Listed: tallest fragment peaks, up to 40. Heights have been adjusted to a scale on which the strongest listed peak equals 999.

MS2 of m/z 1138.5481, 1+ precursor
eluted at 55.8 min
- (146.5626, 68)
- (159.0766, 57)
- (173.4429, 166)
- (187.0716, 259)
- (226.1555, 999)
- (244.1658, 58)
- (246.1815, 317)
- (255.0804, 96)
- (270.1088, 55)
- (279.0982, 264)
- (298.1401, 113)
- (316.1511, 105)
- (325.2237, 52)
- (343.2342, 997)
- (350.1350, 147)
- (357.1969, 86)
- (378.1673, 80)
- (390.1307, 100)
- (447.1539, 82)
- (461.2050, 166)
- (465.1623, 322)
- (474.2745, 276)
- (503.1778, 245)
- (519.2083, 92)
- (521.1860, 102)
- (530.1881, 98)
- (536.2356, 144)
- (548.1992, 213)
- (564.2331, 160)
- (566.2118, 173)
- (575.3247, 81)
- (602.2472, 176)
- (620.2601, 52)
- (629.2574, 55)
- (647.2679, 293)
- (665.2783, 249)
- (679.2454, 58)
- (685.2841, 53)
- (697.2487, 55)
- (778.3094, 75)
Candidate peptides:
* GEYDVTMPKV: 99%
PTMs: none | Chemical formula: C50H79N11O17S | Theoretical neutral mass: 1137.5376 Da | Precursor error: +2.8 ppm | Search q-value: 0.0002 | Precursor neutral mass: 1137.541 Da
Fragment annotation:
ion	m/z
y(2)	246.1815
y(3)	343.2342
y(4)	474.2745
y(5)	575.3247
b(2)	187.0716
b(3)	350.1350
b(4)	465.1623
b(5)	564.2331
b(6)	665.2783
y(3)-18	325.2237
b(6)-18	647.2679
b(7)-18	778.3094
a(2)	159.0766
a(5)	536.2356
PK internal	226.1555
YD internal	279.0982
DVT-18 internal	298.1401
DVT internal	316.1511
MPK internal	357.1969
YDV internal	378.1673

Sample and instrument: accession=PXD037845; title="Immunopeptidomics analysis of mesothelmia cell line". The sample material stems from Homo sapiens. The peptides went into the measurement without being digested by a protease. Mass spectrometer used: Orbitrap Fusion.